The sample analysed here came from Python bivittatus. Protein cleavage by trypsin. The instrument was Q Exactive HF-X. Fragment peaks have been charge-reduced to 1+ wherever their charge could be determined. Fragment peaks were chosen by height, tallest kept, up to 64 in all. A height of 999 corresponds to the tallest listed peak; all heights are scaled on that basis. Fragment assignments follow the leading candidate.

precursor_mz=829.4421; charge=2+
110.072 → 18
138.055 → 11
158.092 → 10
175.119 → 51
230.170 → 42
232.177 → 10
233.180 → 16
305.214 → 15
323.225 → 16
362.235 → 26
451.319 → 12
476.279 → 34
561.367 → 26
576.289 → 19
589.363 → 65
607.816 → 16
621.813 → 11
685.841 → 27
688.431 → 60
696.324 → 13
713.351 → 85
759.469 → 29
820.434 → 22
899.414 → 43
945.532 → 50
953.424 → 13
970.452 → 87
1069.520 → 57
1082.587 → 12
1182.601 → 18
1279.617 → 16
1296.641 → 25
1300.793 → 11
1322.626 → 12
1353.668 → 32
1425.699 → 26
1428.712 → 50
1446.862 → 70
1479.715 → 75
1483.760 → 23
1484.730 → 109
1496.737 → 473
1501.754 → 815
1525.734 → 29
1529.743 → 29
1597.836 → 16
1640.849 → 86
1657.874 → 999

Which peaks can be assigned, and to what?
| m/z | ion |
|---|---|
| 175.119 | y1 +R |
| 576.289 | y4 +C[Carbamidomethyl]QL |
| 713.351 | y5 +H |
| 899.414 | y7 +GE |
| 970.452 | y8 +A |
| 1069.520 | y9 +V |
| 1182.601 | y10 +L |
| 1296.641 | y11 +N |
| 362.235 | b1 +[TMTpro]-G |
| 476.279 | b2 +N |
| 589.363 | b3 +L |
| 688.431 | b4 +V |
| 759.469 | b5 +A |
| 945.532 | b7 +GE |
| 1082.587 | b8 +H |
| 621.813 | b9++ +C[Carbamidomethyl] |
| 685.841 | b10++ +Q |
| 1483.760 | b11 +L |
| 158.092 | y1-NH3 |
| 696.324 | y5-NH3 |
| 953.424 | y8-NH3 |
| 1279.617 | y11-NH3 |
| 561.367 | a3 |
| 820.434 | precursor-H2O++ |
| 1657.874 | precursor |
| 110.072 | Imm-H |
| 305.214 | intact tag |

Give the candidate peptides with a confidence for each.
[TMTpro]-GNLVAGEHC[Carbamidomethyl]QLR (confidence 99%)

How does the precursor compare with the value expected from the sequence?
m/z (calc) = 829.4418; error = +0.4 ppm.

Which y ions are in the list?
y1, y4, y5, y7, y8, y9, y10 and y11.

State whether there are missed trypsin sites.
Missed cleavages: none.